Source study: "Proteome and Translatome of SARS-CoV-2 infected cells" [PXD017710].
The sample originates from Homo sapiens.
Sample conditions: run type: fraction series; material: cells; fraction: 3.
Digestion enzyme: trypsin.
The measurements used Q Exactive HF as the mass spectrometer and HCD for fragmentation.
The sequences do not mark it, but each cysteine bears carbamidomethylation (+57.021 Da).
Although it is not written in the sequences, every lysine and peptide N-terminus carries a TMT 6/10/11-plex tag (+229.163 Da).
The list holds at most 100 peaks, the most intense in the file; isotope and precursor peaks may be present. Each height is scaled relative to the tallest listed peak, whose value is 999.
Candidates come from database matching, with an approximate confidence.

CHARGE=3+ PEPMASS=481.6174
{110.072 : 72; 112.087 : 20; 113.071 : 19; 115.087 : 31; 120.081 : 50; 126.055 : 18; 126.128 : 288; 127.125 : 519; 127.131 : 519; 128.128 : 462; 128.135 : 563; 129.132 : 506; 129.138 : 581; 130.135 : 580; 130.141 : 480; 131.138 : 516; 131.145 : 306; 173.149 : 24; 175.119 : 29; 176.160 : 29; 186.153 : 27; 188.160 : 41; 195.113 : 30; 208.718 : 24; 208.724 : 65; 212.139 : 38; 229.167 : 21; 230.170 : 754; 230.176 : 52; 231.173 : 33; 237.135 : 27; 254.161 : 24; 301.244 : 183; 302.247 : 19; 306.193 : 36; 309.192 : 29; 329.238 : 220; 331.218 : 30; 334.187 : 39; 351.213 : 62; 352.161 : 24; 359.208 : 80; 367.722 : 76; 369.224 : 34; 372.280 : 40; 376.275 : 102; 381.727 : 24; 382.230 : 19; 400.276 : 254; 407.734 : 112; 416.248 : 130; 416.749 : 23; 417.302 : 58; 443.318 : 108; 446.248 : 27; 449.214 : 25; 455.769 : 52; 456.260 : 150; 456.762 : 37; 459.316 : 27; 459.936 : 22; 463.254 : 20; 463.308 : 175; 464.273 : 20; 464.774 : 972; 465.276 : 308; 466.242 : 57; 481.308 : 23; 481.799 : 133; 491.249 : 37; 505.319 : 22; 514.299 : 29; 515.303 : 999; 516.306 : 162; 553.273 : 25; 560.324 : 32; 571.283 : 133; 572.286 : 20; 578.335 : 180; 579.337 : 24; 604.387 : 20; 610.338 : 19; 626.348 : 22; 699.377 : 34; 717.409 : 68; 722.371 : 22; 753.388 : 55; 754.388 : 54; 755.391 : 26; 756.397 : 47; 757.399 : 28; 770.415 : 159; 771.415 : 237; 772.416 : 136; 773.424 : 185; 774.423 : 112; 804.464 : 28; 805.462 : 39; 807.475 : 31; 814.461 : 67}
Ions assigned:
- 112.09: imm(R-NH3)
- 126.13: reporter
- 127.13: reporter
- 127.13: reporter
- 128.13: reporter
- 128.14: reporter
- 129.13: reporter
- 129.14: reporter
- 130.14: reporter
- 130.14: reporter
- 131.14: reporter
- 131.15: reporter
- 195.11: int. PP
- 230.17: cleaved tag
- 231.17: cleaved tag isotope
- 254.16: int. PR
- 301.24: a_1
- 302.25: a_1 isotope
- 329.24: b_1
- 351.21: int. PPR
- 359.21: y_4-NH3²⁺
- 367.72: y_4²⁺
- 372.28: a_2
- 376.28: y_1
- 400.28: b_2
- 407.73: y_5-NH3²⁺
- 416.25: y_5²⁺
- 416.75: y_5²⁺ isotope
- 455.77: y_6-H2O²⁺
- 456.26: y_6-NH3²⁺
- 456.76: y_6-NH3²⁺ isotope
- 463.31: y_2
- 464.77: y_6²⁺
- 465.28: y_6²⁺ isotope
- 466.24: int. DPPR
- 515.30: b_3
- 516.31: b_3 isotope
- 553.27: int. PPRDS
- 560.32: y_3-H2O
- 578.34: y_3
- 579.34: y_3 isotope
- 717.41: y_4-NH3
- 814.46: y_5-NH3
Top hit: VADPPRDSK (almost certain)
Modified residues: only the fixed ones | Calculated mass: 1441.8295 Da | Error: +0.6 ppm | Share of listed intensity explained: 80% | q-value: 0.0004 | Order not fixed by the main ion series: none